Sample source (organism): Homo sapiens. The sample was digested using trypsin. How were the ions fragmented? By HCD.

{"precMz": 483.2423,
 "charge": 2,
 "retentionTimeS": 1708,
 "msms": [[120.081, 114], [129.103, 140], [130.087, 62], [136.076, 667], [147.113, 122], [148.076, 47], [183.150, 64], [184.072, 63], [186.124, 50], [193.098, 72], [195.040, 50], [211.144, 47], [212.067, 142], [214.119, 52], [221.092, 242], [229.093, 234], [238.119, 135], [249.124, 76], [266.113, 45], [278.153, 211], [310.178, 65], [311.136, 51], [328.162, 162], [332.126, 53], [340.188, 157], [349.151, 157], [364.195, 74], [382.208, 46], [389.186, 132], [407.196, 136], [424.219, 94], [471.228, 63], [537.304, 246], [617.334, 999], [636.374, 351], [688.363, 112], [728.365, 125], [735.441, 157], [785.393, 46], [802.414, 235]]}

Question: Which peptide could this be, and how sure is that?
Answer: YGQPIQ[+0.9840]MK [high]

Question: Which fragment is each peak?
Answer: y1-H2O 129.103, y1-NH3 130.087, imm Y 136.076, y1 147.113, int. PI-CO 183.150, a2 193.098, int. PI 211.144, b2 221.092, y2 278.153, b3-NH3 332.126, int. PIQ[+0.9840] 340.188, b3 349.151, y3-H2O 389.186, y3 407.196, int. PIQ[+0.9840]M 471.228, y5 617.334, y6-NH3 728.365, y7-NH3 785.393, y7 802.414